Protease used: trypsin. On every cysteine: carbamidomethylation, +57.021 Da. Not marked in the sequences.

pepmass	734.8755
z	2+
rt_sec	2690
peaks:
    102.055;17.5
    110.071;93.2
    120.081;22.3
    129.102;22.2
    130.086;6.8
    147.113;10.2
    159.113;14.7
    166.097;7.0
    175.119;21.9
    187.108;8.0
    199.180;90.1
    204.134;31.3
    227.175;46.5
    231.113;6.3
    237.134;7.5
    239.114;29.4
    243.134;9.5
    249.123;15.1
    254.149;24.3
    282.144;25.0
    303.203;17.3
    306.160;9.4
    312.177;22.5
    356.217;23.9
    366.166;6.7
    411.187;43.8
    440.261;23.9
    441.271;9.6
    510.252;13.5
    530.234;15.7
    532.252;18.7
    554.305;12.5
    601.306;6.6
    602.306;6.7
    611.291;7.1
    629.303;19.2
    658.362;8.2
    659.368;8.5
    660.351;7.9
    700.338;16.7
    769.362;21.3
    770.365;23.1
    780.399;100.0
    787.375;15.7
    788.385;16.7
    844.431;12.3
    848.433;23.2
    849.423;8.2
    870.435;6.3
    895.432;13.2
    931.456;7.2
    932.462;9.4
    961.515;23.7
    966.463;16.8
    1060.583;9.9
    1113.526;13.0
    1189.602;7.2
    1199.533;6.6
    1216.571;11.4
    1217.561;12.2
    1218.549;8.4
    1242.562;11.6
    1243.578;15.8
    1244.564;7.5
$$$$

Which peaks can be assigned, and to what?
y1 +R at 175.119, y2 +H at 312.177, y4 +IE at 554.305, y6 +PE at 780.399, y7 +D at 895.432, y8 +A at 966.463, y9 +F at 1113.526, b2 +II at 227.175, b3 +E at 356.217, a2 at 199.180, int(IE) at 243.134, immonium E at 102.055, immonium H at 110.071, immonium F at 120.081

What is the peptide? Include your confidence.
#1 IIEFADPEIEHR (0.99)

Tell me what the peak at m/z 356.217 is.
For m/z 356.217, the assignment is b3: the first 3 residues (IIE), charge 1+.

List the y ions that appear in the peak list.
y1, y2, y4, y6, y7, y8 and y9.